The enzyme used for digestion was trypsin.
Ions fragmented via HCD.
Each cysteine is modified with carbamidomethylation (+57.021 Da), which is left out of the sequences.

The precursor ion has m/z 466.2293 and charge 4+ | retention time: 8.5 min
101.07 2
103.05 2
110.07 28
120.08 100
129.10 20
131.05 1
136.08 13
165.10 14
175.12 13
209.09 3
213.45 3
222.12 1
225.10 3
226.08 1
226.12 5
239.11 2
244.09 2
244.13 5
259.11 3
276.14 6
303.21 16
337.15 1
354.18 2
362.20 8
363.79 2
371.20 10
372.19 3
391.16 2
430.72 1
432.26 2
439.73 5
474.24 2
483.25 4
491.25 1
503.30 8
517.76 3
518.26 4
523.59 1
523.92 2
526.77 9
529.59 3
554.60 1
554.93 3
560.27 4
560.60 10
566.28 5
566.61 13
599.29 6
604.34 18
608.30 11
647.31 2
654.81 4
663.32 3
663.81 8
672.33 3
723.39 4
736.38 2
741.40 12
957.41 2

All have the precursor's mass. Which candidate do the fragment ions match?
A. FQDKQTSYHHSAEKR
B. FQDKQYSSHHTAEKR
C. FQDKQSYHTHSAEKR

FQDKQYSSHHTAEKR, candidate B. Per candidate, the matched b and y ions number 13 for A, 18 for B and 13 for C.

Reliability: 0.99
Annotated peaks: 120.08 Imm-F, 110.07 Imm-H, 604.34 y5, 303.21 y2, 175.12 y1, 136.08 Imm-Y, 741.40 y6, 608.30 y10++, 371.20 y6++, 526.77 y9++, 663.81 y11-NH3++, 362.20 y6-H2O++, 503.30 y4, 276.14 b2, 599.29 y10-H2O++, 439.73 y7++, 244.13 int DK, 723.39 y6-H2O, 483.25 y8++, 518.26 y9-H2O++ isotope, 672.33 y11++, 663.32 y11-H2O++, 259.11 b2-NH3, 517.76 y9-H2O++, 372.19 int QDK, 225.10 int SH, 529.59 y13+++, 647.31 b5, 101.07 Imm-Q, 474.24 y8-H2O++, 391.16 b3, 432.26 y3, 736.38 y12++, 239.11 int HT, 244.09 int QD, 430.72 y7-H2O++, 491.25 y12+++